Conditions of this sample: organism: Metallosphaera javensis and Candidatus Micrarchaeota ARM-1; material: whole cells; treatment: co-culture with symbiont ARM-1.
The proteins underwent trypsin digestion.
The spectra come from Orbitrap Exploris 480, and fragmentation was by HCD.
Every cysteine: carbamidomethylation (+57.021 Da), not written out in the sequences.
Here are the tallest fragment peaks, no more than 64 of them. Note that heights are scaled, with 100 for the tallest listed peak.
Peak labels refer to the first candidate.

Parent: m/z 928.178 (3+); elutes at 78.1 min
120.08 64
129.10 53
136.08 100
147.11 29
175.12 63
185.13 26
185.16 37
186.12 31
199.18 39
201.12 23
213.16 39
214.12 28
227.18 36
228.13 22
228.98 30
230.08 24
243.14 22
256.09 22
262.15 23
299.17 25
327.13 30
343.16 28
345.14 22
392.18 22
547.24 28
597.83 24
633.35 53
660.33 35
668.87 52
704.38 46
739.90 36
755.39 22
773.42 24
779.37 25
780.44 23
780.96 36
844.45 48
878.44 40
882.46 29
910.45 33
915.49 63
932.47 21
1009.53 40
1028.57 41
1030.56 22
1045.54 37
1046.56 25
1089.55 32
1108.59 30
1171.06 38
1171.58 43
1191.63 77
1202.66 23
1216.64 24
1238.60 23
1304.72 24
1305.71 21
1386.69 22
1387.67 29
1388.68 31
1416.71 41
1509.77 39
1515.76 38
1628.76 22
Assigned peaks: immonium Y 136.08; y10 1191.63; y1 175.12; y8 915.49; b14^2 633.35; b15^2 668.87; y7 844.45; b16^2 704.38; y9 1028.57; b17^2 739.90; y5 660.33; a2 186.12; b2 214.12; y4 547.24; b13^2 597.83; y6 773.42; y11 1304.72
Shortlist:
- NVGLTAGKDPAGLAAAAIYIAALLNEER	secure
Formula: C123H204N34O39 | Monoisotopic mass: 2781.5025 Da | Precursor neutral mass: 2781.512 Da | Order not fixed by the main ion series: N1-V2, G3-L13, N25-E27